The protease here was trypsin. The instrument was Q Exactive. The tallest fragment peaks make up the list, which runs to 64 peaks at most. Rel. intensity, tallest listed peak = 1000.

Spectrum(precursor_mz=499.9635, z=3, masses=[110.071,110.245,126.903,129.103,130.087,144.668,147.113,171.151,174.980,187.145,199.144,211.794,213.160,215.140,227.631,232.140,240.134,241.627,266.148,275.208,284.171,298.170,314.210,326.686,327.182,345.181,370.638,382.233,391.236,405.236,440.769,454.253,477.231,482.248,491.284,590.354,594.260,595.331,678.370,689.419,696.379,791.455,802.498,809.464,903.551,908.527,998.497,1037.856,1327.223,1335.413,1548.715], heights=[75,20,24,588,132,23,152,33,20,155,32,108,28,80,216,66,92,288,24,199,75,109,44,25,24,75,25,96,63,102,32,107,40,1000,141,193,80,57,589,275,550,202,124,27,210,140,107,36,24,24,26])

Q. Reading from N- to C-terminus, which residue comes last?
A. Lysine (K).

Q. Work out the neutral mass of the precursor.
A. 1496.869 Da [(m/z − 1.00728) × 3].

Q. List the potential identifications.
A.
1. RTSHITIVVSEKK (confidence 99%)

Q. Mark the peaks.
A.
m/z 110.07: imm H
m/z 129.10: y1-H2O
m/z 130.09: y1-NH3
m/z 147.11: y1
m/z 171.15: int VV-CO
m/z 187.15: int IT-CO
m/z 199.14: int VV
m/z 213.16: int IV
m/z 215.14: int IT
m/z 241.63: b4++
m/z 275.21: y2
m/z 298.17: b5++
m/z 314.21: int TIV
m/z 327.18: b3-H2O
m/z 405.24: b7++
m/z 454.25: a4
m/z 482.25: b4
m/z 491.28: y4
m/z 590.35: y5
m/z 595.33: b5
m/z 678.37: b6-H2O
m/z 689.42: y6
m/z 696.38: b6
m/z 791.46: b7-H2O
m/z 802.50: y7
m/z 809.46: b7
m/z 903.55: y8
m/z 908.53: b8

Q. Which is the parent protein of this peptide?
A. Large ribosomal subunit protein uL22 (rplV, P42060), residues 99 to 111.

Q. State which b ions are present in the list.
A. b4, b5, b6, b7 and b8.

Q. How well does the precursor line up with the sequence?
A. Theory gives m/z 499.9631; the error is then +0.8 ppm.